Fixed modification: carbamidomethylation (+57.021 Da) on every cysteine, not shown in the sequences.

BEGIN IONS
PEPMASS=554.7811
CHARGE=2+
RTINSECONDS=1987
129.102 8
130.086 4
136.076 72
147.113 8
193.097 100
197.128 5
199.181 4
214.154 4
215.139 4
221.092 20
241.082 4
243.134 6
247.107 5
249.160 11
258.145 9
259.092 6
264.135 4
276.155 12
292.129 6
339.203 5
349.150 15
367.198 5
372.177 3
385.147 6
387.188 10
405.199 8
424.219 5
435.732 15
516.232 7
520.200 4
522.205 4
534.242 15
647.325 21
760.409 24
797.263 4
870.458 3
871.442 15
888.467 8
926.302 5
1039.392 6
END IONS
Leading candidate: GYQLLEEEK
ID confidence: 99%
Molecular formula: C49H77N11O18
Matched intensity: 85%
Bond coverage: 7 of 8
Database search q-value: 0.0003
Organism: Bos taurus
Precursor neutral mass: 1107.548 Da
Residues whose order the peaks leave open: G1-Y2
Peak identities: 193.097: a2 | 136.076: immonium Y | 760.409: y6 | 647.325: y5 | 221.092: b2 | 534.242: y4 | 349.150: b3 | 871.442: y7-NH3 | 435.732: y7-H2O++ | 276.155: y2 | 387.188: y3-H2O | 258.145: y2-H2O | 129.102: y1-H2O | 888.467: y7 | 405.199: y3 | 147.113: y1 | 516.232: y4-H2O | 243.134: int. LE | 292.129: int. YQ | 259.092: int. EE | 130.086: y1-NH3 | 241.082: int. EE-H2O | 215.139: int. LE-CO | 264.135: int. YQ-CO | 870.458: y7-H2O | 372.177: int. LEE

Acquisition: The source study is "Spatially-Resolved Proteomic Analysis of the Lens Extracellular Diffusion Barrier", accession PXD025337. The sample analysed here came from Bos taurus. Laser capture microdissection of three cortical regions; soluble and insoluble fractions prepared; reduction, alkylation, Lys-C/trypsin digestion; LC-MS/MS on Q Exactive Plus. Conditions of this sample: material: lens cortex (laser capture microdissected). Cleavage enzyme: trypsin. The instrument was Q Exactive Plus, and the fragmentation method was HCD.